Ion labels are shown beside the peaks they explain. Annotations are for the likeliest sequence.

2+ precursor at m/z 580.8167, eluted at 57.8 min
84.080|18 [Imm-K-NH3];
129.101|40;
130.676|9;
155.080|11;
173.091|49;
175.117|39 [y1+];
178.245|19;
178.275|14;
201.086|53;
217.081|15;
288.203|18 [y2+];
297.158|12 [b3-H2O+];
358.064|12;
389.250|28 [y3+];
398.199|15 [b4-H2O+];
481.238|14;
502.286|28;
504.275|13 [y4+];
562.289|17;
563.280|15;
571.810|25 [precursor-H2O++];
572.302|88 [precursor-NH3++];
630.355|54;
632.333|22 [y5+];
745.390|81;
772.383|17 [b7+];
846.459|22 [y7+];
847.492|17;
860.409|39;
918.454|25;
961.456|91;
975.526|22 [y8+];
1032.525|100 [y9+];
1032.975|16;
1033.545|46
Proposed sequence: KGETLQDTIR
Confidence: 99%
Measured neutral mass: 1159.619 Da
Stretches of unproven order: T4-L5

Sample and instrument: Sample details: organism: Saccharomyces cerevisiae. The sample was digested using trypsin. The experiment used HCD for fragmentation.